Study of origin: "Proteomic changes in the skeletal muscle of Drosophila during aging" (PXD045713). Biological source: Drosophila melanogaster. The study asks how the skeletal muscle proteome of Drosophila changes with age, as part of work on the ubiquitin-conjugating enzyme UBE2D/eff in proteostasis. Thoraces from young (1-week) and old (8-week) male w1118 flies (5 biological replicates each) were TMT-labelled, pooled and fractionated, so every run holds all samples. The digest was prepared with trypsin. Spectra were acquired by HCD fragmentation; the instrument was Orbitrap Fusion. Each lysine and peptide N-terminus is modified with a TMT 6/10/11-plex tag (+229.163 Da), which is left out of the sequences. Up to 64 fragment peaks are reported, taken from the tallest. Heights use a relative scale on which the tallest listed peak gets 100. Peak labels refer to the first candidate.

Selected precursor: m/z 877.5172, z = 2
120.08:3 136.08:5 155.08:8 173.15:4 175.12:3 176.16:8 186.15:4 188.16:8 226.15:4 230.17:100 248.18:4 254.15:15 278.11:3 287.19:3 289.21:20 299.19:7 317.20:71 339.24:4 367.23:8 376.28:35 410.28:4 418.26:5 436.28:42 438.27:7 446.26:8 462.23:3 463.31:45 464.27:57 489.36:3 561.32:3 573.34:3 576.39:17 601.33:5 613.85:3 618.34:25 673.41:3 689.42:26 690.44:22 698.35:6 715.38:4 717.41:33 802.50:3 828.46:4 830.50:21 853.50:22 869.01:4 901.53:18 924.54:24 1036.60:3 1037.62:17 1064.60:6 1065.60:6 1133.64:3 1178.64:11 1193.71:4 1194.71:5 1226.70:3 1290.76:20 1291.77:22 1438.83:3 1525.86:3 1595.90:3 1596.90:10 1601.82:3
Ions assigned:
230.17: cleaved tag
317.20: b1
464.27: b2
463.31: y2
436.28: a2
376.28: y1
717.41: b5
689.42: a5
618.34: b4
924.54: y6
1291.77: y10 isotope
853.50: y5
690.44: y4
830.50: b6
289.21: a1
1290.76: y10
901.53: b7
576.39: y3
1037.62: y7
254.15: PGV internal
1178.64: b9
446.26: b2-18
367.23: PGVL internal
155.08: PG internal
438.27: PGVLA internal
1065.60: b8 isotope
1064.60: b8
136.08: imm(Y)
601.33: PGVLAY internal
1194.71: y9 isotope
1193.71: y9
869.01: prec-17(2+)
802.50: a6
462.23: LAYN internal
1036.60: a8
278.11: YN internal
120.08: imm(F)
561.32: b3
673.41: y4-17
Best match: SFPGVLAYNISK 0.99
Mods: only the fixed ones | Monoisotopic mass: 1753.0180 Da | Error: +1.1 ppm | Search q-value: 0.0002 | Neutral mass: 1753.020 Da | Order not shown by the fragments: none